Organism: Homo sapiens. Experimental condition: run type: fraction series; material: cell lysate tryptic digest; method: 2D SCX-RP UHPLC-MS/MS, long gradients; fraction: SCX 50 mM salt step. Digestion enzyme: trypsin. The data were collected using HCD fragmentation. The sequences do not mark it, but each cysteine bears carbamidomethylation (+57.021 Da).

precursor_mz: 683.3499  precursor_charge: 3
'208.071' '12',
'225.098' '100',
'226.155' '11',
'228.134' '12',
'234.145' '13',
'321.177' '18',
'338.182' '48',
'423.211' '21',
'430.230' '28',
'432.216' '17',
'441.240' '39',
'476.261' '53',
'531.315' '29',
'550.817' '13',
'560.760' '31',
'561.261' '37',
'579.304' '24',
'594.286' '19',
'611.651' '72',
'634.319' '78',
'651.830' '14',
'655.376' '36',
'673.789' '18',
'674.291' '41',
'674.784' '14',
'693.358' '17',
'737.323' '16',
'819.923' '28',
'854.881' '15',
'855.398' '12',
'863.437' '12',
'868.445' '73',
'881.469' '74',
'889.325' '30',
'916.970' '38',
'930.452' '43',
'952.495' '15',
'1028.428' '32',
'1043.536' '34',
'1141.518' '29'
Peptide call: SGAPPPSGSAVSTAPQ(deam)PKPADK
ID confidence: 90%
Modifications: deamidation on Q16 | Precursor mass error: +2.8 ppm | Intensity explained: 33% | Bond coverage: 8 of 21 | Taxon: Homo sapiens | Observed mass: 2047.028 Da
Peak annotations: {"y4": 430.23, "y8(2+)": 441.24, "b7": 594.29, "y19(3+)": 611.65, "y6": 655.38, "y17(2+)": 819.92, "y18(2+)": 868.45, "y8": 881.47, "y19(2+)": 916.97, "y9": 952.50}